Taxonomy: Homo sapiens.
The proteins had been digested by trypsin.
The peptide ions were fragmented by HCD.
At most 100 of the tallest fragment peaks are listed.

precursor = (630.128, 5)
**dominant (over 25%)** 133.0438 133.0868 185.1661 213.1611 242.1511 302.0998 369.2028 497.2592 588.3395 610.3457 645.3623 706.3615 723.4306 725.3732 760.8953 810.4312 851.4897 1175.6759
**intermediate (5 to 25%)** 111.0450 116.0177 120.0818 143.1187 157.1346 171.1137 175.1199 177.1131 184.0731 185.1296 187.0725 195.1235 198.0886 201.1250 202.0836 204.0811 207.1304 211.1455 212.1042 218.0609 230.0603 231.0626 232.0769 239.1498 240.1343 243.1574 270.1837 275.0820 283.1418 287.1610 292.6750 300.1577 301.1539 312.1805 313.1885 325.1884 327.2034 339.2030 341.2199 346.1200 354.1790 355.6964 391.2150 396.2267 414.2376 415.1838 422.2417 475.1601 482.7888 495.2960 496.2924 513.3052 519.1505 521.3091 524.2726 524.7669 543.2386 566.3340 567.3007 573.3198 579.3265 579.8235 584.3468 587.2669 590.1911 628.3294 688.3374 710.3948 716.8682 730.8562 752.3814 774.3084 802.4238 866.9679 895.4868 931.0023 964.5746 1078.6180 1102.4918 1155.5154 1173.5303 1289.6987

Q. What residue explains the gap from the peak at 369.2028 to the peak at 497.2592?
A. The distance between the peaks is 128.0564, which fits the residue mass of glutamine (Q), 128.0586.

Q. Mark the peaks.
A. 133.0438 -> Imm-C(cam); 143.1187 -> int VA-CO; 157.1346 -> int AL-CO; 171.1137 -> int VA; 175.1199 -> y1; 184.0731 -> int NS-H2O; 185.1296 -> int AL; 185.1661 -> a2; 187.0725 -> int AD; 202.0836 -> int NS; 204.0811 -> int C[+57.0215]A-CO; 212.1042 -> int NP; 213.1611 -> b2; 218.0609 -> int GC[+57.0215]; 231.0626 -> int DD; 232.0769 -> int C[+57.0215]A; 242.1511 -> int LQ; 243.1574 -> int LQ isotope; 270.1837 -> int GLV; 275.0820 -> int C[+57.0215]N; 283.1418 -> int VNS-H2O; 300.1577 -> int DAL; 301.1539 -> int VNS; 302.0998 -> int ADD; 312.1805 -> y2; 313.1885 -> int ALAG; 325.1884 -> int PNL; 327.2034 -> b3; 341.2199 -> int AGLV; 346.1200 -> int AC[+57.0215]N; 369.2028 -> y3; 396.2267 -> b4-H2O; 414.2376 -> b4; 415.1838 -> int DDAL; 482.7888 -> y8++; 495.2960 -> b5-H2O; 497.2592 -> y4; 513.3052 -> b5; 566.3340 -> b6-H2O; 579.8235 -> y10-NH3++; 584.3468 -> b6; 588.3395 -> y10++; 610.3457 -> y5; 645.3623 -> y11++; 716.8682 -> y12-NH3++; 723.4306 -> y6; 725.3732 -> y12++; 752.3814 -> y13-NH3++; 760.8953 -> y13++; 810.4312 -> y14++; 851.4897 -> y7; 866.9679 -> y15++; 895.4868 -> y16++; 931.0023 -> y17++; 964.5746 -> y8; 1078.6180 -> y9; 1102.4918 -> b11; 1155.5154 -> b12-H2O; 1173.5303 -> b12; 1175.6759 -> y10

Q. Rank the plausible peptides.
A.
1. LVNSVAGC[+57.0215]ADDALAGLVAC[+57.0215]NPNLQLLQGHR [high, 99%]

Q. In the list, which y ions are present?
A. y1, y2, y3, y4, y5, y6, y7, y8, y9, y10, y11, y12, y13, y14, y15, y16 and y17.